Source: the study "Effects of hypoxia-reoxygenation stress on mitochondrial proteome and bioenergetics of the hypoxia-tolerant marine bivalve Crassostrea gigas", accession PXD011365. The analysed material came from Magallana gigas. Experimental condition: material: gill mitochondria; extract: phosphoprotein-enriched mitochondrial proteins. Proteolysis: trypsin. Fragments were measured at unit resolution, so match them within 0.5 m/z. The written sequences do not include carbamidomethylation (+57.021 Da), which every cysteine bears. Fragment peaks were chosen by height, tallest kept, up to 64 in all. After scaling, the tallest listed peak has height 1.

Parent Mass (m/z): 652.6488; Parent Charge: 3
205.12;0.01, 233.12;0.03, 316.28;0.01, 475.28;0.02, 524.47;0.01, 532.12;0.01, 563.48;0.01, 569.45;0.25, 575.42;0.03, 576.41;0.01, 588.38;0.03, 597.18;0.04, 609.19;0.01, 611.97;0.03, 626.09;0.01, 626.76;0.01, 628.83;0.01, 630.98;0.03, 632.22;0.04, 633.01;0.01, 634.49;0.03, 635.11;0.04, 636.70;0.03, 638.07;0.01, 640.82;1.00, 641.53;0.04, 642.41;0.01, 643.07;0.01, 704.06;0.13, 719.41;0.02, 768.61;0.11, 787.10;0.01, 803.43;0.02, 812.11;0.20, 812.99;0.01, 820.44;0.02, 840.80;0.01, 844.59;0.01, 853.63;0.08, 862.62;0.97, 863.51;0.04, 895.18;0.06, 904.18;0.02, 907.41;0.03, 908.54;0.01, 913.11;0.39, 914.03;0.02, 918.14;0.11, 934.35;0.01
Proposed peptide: MTTSEIAAMLSTMLYHR 99%
Modifications: none; Error: -3.5 ppm; Bond coverage: 9 of 16; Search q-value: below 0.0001; Observed mass: 1954.925 Da; Residues the ladder does not order: I6-A7, A8-L10, S11-M13, Y15-R17
Peak identities: 862.62 [y15^2] | 913.11 [y16^2] | 812.11 [y14^2] | 704.06 [y12^2] | 768.61 [y13^2] | 853.63 [y15-H2O^2] | 611.97 [y10^2] | 233.12 [b2] | 907.41 [y7] | 575.42 [y15^3] | 588.38 [y4] | 475.28 [y3] | 908.54 [y7 13C]